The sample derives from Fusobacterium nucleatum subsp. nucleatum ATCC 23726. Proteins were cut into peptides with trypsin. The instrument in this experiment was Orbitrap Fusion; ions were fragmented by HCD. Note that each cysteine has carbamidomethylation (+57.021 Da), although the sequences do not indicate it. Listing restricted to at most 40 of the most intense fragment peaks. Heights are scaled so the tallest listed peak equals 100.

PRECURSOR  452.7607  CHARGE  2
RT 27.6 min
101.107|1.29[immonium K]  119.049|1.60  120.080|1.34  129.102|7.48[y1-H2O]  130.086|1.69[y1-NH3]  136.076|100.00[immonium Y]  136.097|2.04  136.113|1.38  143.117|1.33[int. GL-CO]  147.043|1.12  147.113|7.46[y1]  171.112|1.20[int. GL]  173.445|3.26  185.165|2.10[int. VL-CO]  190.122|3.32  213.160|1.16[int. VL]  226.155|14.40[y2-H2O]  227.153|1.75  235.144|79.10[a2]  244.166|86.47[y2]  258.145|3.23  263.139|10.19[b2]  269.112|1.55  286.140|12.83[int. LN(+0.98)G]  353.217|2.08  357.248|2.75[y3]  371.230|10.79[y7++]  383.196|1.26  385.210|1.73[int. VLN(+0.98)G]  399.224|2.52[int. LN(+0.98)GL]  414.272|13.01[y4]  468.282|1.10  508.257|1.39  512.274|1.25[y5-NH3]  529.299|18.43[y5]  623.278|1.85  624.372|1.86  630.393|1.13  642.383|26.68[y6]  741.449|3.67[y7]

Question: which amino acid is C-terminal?
Lysine (K).

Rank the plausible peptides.
YVLN(+0.98)GLPK (high)

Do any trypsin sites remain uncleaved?
There are none.